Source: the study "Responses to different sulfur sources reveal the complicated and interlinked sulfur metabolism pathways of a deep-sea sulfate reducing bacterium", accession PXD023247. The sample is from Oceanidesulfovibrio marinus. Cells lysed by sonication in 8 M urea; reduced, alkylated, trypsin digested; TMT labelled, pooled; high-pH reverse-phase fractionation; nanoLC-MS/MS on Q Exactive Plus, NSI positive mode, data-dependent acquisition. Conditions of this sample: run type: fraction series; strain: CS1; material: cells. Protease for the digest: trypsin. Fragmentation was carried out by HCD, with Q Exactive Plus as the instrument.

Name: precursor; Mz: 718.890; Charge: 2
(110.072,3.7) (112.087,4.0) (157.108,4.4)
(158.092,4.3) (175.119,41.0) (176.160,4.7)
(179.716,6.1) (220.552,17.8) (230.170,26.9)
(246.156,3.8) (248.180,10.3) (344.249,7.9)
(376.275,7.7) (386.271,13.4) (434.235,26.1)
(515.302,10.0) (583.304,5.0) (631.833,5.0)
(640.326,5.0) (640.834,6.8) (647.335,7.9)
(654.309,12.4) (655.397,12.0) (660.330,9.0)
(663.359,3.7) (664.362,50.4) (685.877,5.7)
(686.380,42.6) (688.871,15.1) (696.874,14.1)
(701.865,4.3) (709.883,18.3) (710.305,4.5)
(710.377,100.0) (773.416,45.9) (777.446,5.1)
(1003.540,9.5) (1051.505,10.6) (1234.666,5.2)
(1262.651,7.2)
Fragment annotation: imm(R-NH3) 112.087 | y1-H2O 157.108 | y1-NH3 158.092 | y1 175.119 | whole tag 230.170 | y2 246.156 | b1 386.271 | y4 434.235 | b9²⁺ 631.833 | b3-NH3 647.335 | y6 660.330 | b3 664.362 | prec-H2O²⁺ 709.883 | prec-NH3²⁺ 710.377 | y7 773.416 | b4 777.446 | b6 1003.540 | y9 1051.505 | a9 1234.666 | b9 1262.651
Putative peptide: (tmt)-RYDLPESTAR 0.99
Elemental formula: C59[13C]4H102N17[15N]O20
Monoisotopic mass: 1435.7622 Da
Backbone bonds with an ion: 6 of 9
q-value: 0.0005
Precursor neutral mass: 1435.765 Da